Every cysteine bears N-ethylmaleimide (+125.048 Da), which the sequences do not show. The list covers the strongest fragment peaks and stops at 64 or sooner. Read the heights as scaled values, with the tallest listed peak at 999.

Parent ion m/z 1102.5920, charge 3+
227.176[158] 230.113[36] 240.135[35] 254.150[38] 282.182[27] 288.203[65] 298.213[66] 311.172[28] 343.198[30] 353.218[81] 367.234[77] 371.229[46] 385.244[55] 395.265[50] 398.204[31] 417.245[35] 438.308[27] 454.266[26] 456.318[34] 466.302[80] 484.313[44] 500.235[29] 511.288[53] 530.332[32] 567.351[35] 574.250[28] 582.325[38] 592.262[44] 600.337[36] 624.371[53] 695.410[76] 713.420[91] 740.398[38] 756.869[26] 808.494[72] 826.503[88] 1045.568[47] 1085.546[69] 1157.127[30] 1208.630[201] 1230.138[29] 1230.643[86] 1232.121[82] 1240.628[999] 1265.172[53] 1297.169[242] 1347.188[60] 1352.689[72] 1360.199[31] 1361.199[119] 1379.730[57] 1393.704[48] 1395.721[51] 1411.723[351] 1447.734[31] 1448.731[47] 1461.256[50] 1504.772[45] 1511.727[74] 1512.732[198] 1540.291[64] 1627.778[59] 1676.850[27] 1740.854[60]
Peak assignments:
288.203,y2
417.245,y3
530.332,y4
1045.568,y9
1230.643,y11
1393.704,y12
1627.778,y14
1740.854,y15
1085.546,y19++
1240.628,y22++
1297.169,y23++
1361.199,y24++
1411.723,y25++
1461.256,y26++
1504.772,y27++
1540.291,y28++
227.176,b2
298.213,b3
385.244,b4
484.313,b5
713.420,b7
826.503,b8
1208.630,y22-CH4SO++
1232.121,y22-NH3++
1265.172,y23-CH4SO++
1352.689,y24-NH3++
1379.730,y25-CH4SO++
367.234,b4-H2O
466.302,b5-H2O
567.351,b6-H2O
695.410,b7-H2O
808.494,b8-H2O
456.318,a5
230.113,int TQ
311.172,int PNV
343.198,int TQL
353.218,int EKL-H2O
371.229,int EKL
398.204,int PNVS
Putative peptide: ILASVTQLPNVSTQILSM(+15.99)YGQGSNEKLEIR
Confidence: 0.90
Mods: oxidation on M18; Chemical formula: C143H241N39O48S; Calculated mass: 3304.7337 Da; Precursor error: +6.2 ppm; Bond coverage: 16 of 29; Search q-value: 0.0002; Protein match: Nuclear pore complex protein Nup205 (Nup205, Q8IQV9); Residues: 920-949

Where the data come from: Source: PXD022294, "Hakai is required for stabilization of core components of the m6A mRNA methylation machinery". Organism: Drosophila melanogaster. Experimental condition: strain: S2R+; material: cells; genotype: control knockdown (lacZ dsRNA). Enzyme used for proteolysis: trypsin. Mass spectrometer: Q Exactive Plus. Fragmentation method: HCD.